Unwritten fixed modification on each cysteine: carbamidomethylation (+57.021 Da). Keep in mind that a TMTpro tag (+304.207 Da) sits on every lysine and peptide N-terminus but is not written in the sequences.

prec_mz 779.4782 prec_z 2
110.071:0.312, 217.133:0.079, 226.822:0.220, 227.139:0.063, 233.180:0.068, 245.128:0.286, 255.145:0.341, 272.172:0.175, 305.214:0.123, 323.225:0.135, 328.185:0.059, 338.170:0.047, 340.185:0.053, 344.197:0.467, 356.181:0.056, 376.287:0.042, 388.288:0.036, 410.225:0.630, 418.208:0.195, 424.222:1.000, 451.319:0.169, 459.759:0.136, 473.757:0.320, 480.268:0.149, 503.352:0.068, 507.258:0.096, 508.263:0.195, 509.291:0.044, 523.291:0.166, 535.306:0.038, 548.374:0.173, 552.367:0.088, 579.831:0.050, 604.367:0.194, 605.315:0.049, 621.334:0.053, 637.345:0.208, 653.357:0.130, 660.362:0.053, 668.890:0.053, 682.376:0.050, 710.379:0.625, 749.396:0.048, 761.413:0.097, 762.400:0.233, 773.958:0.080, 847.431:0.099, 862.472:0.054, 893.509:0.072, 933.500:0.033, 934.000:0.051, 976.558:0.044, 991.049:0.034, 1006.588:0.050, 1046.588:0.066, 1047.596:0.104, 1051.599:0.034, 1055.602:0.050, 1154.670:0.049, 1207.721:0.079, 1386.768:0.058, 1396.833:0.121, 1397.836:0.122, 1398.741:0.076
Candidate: VVFNEITK
Estimated confidence: probable, 90%
Modified residues: only the fixed ones
Monoisotopic mass: 1556.9423 Da
Bond coverage: 5 of 7
Labelled peaks:
110.071:0.312 ?, 217.133:0.079 ?, 226.822:0.220 ?, 227.139:0.063 ?, 233.180:0.068 ?, 245.128:0.286 ?, 255.145:0.341 ?, 272.172:0.175 ?, 305.214:0.123 intact tag, 323.225:0.135 ?, 328.185:0.059 ?, 338.170:0.047 ?, 340.185:0.053 ?, 344.197:0.467 ?, 356.181:0.056 ?, 376.287:0.042 a1, 388.288:0.036 ?, 410.225:0.630 ?, 418.208:0.195 ?, 424.222:1.000 ?, 451.319:0.169 y1, 459.759:0.136 ?, 473.757:0.320 ?, 480.268:0.149 ?, 503.352:0.068 b2, 507.258:0.096 ?, 508.263:0.195 ?, 509.291:0.044 ?, 523.291:0.166 ?, 535.306:0.038 ?, 548.374:0.173 ?, 552.367:0.088 y2, 579.831:0.050 ?, 604.367:0.194 ?, 605.315:0.049 ?, 621.334:0.053 ?, 637.345:0.208 ?, 653.357:0.130 ?, 660.362:0.053 ?, 668.890:0.053 ?, 682.376:0.050 ?, 710.379:0.625 ?, 749.396:0.048 ?, 761.413:0.097 ?, 762.400:0.233 ?, 773.958:0.080 ?, 847.431:0.099 ?, 862.472:0.054 ?, 893.509:0.072 b5, 933.500:0.033 ?, 934.000:0.051 ?, 976.558:0.044 ?, 991.049:0.034 ?, 1006.588:0.050 b6, 1046.588:0.066 ?, 1047.596:0.104 ?, 1051.599:0.034 ?, 1055.602:0.050 y6, 1154.670:0.049 y7, 1207.721:0.079 ?, 1386.768:0.058 ?, 1396.833:0.121 ?, 1397.836:0.122 ?, 1398.741:0.076 ?

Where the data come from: The enzyme used for digestion was trypsin. Acquired on Orbitrap Fusion Lumos.